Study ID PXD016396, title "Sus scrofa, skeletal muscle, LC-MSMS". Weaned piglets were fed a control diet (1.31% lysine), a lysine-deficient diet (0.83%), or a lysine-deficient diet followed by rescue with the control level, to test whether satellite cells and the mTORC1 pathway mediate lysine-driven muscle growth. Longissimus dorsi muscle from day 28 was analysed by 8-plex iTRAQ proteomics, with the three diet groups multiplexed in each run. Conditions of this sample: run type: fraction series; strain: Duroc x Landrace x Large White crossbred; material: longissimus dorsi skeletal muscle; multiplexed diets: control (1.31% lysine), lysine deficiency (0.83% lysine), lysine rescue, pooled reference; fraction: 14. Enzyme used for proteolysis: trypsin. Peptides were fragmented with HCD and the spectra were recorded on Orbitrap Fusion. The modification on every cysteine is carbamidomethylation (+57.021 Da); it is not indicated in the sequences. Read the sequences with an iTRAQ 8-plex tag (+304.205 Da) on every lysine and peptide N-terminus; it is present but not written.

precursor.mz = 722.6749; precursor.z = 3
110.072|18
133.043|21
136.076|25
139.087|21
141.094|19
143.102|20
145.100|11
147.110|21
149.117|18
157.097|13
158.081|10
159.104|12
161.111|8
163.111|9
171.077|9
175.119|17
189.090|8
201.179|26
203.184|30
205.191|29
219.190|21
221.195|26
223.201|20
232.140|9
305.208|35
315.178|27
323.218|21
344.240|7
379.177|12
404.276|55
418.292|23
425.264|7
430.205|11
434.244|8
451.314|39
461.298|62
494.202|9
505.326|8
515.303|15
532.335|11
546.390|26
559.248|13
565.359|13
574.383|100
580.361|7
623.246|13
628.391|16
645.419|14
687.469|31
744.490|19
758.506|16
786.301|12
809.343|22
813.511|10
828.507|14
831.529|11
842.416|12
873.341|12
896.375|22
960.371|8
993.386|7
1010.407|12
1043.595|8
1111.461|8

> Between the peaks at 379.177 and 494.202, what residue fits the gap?
The peaks are 115.025 apart, matching aspartate (D) with residue mass 115.027.

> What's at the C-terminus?
Arginine, i.e. R.

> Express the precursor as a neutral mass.
Using (m/z − 1.00728) × 3, the mass is 2165.003 Da.

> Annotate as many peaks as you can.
{"y1": 175.119, "y2": 232.140, "y3": 379.177, "y4": 494.202, "y5": 623.246, "y6": 786.301, "y7": 873.341, "y8": 960.371, "b1": 404.276, "b2": 461.298, "b3": 574.383, "b4": 687.469, "b5": 744.490, "b6": 831.529, "y3-CH4SO": 315.178, "y4-CH4SO": 430.205, "y5-CH4SO": 559.248, "y7-CH4SO": 809.343, "y8-CH4SO": 896.375, "y10-CH4SO": 1111.461, "b6-H2O": 813.511, "a3": 546.390, "imm C(cam)": 133.043, "imm Y": 136.076}

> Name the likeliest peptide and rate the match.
{"VGLIGSCTNSSYEDM(ox)GR": "99%"}

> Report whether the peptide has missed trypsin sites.
The peptide contains none.

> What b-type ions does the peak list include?
b1, b2, b3, b4, b5 and b6.